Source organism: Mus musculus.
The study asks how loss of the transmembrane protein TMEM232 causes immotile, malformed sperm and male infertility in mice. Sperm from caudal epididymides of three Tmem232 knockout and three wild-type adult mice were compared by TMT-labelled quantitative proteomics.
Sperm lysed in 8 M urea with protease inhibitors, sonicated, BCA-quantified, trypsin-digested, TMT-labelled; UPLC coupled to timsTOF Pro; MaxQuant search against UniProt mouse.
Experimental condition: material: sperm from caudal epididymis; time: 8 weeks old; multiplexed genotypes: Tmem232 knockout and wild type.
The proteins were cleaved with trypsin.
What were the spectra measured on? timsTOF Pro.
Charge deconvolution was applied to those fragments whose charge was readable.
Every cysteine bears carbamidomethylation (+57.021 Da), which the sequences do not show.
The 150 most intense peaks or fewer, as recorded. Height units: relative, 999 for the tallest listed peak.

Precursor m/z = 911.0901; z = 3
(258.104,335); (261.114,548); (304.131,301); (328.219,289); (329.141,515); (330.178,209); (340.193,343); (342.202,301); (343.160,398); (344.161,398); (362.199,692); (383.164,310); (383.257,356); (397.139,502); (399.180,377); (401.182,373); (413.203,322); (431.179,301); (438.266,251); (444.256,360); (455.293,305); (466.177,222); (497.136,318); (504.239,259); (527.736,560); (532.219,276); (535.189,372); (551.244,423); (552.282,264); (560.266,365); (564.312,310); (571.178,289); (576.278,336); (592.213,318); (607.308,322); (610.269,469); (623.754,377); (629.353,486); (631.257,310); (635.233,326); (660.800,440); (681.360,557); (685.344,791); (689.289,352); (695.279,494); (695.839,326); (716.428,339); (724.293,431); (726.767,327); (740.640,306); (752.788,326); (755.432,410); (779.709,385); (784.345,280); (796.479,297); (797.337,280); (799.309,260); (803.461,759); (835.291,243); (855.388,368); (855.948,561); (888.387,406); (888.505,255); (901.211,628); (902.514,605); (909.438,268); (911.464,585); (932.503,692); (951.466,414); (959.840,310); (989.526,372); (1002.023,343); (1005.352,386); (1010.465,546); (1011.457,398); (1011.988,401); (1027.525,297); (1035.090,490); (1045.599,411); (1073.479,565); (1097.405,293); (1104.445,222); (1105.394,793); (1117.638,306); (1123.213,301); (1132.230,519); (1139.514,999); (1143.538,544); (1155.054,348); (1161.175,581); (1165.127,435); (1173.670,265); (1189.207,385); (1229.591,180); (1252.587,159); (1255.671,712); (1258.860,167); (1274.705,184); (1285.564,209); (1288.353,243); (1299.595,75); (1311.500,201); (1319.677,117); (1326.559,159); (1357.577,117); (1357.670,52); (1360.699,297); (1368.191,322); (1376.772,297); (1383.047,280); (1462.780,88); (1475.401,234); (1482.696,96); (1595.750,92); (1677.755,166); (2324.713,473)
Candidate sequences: {"NQGACGSCWTFSTTGALESAVAIASGK": "good, 90%"}
Elemental formula: C114H179N33O41S2 | Monoisotopic mass: 2730.2378 Da | Error: +3.9 ppm | Explained intensity: 12% | Protein: Pro-cathepsin H (Ctsh, P49935) | Residues the ladder does not order: N1-C8, T10-F11, S12-T13, G15-A16, A20-I23, A24-K27
Annotation: 362.199 y4, 716.428 y8, 803.461 y9 +S, 932.503 y10 +E, 1045.599 y11 +L, 1173.670 y13 +GA, 1274.705 y14 +T, 1462.780 y16 +ST, 855.948 y18^2 +TF, 835.291 b8, 1105.394 b10-NH3